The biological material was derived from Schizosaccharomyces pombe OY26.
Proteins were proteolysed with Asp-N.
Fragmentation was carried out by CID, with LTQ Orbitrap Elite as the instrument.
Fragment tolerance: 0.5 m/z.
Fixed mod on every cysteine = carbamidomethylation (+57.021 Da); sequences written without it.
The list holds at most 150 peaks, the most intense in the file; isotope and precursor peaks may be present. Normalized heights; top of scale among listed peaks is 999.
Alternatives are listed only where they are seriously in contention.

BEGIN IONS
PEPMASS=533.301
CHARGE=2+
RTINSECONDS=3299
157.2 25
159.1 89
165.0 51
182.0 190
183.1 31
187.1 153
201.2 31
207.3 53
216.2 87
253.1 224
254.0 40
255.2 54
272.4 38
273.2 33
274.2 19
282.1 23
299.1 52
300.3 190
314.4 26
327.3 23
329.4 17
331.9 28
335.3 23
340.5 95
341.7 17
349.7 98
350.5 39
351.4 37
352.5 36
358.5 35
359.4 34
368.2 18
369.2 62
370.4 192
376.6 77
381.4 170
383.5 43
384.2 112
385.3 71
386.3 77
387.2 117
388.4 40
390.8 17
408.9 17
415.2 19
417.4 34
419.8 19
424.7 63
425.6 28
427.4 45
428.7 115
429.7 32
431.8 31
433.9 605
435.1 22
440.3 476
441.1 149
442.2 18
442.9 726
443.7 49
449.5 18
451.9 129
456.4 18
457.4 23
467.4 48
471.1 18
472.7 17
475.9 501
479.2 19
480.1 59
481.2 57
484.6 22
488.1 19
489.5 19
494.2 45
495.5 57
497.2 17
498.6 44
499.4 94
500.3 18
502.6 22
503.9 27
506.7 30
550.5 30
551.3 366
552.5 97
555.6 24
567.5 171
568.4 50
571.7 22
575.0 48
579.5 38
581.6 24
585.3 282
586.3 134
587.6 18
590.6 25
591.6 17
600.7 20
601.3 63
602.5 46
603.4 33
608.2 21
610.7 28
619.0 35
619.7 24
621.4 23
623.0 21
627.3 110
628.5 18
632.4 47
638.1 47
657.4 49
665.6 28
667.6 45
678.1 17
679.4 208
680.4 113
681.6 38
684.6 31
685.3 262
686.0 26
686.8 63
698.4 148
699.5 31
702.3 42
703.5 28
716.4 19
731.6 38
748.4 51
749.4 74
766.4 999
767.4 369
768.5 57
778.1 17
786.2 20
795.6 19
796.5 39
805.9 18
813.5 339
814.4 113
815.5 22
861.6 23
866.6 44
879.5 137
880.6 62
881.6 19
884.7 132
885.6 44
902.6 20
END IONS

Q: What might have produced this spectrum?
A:
#1 DAISKGLKAY [0.99]

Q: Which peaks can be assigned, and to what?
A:
y1	182.0
y2	253.1
y4	494.2
y5	551.3
y6	679.4
y6++	340.5
y7	766.4
y8	879.5
y8++	440.3
y9++	475.9
b2	187.1
b4	387.2
b7	685.3
b8	813.5
b9++	442.9
y7-NH3	749.4
y8-H2O	861.6
b3-H2O	282.1
b4-H2O	369.2
a2	159.1
y5 isotope	552.5
y6 isotope	680.4
y7 isotope	767.4
b8 isotope	814.4
y8 isotope	880.6

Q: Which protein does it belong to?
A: 2-isopropylmalate synthase (leu3, O59736), residues 358 to 367.